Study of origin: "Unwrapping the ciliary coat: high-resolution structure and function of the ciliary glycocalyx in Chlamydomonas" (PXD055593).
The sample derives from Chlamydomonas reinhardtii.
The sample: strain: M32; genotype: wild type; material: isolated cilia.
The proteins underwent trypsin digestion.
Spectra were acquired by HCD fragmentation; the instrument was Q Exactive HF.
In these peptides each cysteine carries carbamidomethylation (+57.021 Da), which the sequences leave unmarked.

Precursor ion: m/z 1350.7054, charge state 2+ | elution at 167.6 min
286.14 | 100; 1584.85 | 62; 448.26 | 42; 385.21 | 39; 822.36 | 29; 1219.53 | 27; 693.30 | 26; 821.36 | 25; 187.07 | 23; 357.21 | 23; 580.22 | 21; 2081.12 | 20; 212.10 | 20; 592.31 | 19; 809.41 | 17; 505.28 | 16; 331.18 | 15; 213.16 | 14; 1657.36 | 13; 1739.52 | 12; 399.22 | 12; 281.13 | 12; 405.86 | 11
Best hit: GEVVILNEFDPDRTPLEALSGPGFK
Assignment confidence: 90%
PTMs: none
Formula: C122H190N30O39
Monoisotopic mass: 2699.3806 Da
Matched intensity: 60%
Protein match: Uncharacterized protein (CHLRE_14g630200v5, A0A2K3CYM6)
Observed mass: 2699.396 Da
Ions assigned:
286.14 | 100 (b3); 1584.85 | 62 (y15); 448.26 | 42 (y4); 385.21 | 39 (b4); 822.36 | 29 (?); 1219.53 | 27 (?); 693.30 | 26 (?); 821.36 | 25 (?); 187.07 | 23 (b2); 357.21 | 23 (a4); 580.22 | 21 (?); 2081.12 | 20 (?); 212.10 | 20 (int. GPG); 592.31 | 19 (y6); 809.41 | 17 (?); 505.28 | 16 (y5); 331.18 | 15 (?); 213.16 | 14 (int. VI); 1657.36 | 13 (?); 1739.52 | 12 (?); 399.22 | 12 (?); 281.13 | 12 (?); 405.86 | 11 (?)